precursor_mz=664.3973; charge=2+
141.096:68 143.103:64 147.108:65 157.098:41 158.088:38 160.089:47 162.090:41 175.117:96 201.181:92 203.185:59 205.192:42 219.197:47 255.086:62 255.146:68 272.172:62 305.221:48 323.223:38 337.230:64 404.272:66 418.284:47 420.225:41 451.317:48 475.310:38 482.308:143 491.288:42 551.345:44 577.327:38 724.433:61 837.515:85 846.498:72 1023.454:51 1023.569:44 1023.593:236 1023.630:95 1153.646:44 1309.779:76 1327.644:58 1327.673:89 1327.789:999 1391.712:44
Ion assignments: 175.12 = y1, 255.15 = y2-17, 272.17 = y2, 482.31 = y4, 491.29 = b1, 724.43 = y6, 837.52 = y7, 846.50 = b4, 1327.79 = prec
Rank 1: (+304.21)-WLLEPIPR, good
Precursor mass error: -12.5 ppm
Explained intensity: 46%
Cleavages seen: 5 of 7
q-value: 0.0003
Precursor neutral mass: 1326.780 Da
Stretches of unproven order: L3-E4, P5-I6

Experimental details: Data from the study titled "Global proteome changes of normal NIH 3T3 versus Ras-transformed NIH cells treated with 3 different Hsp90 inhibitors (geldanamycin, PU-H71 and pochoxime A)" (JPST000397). Organism(s): Mus musculus. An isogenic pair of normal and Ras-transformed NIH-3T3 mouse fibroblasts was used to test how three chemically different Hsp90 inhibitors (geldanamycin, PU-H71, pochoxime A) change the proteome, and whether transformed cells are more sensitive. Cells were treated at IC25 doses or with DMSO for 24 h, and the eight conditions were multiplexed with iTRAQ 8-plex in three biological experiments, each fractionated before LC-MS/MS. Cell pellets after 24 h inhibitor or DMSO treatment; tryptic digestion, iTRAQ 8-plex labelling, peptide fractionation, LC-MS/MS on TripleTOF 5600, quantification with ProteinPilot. Conditions of this sample: material: cultured fibroblast cells; time: 24 h treatment; medium: DMEM with 10% fetal bovine serum; mixed in run: normal NIH-3T3 and Ras-transformed NIH-3T3 cells treated with vehicle (DMSO), geldanamycin, PU-H71 or pochoxime A. Enzyme used for proteolysis: trypsin. What were the spectra measured on? TripleTOF 5600.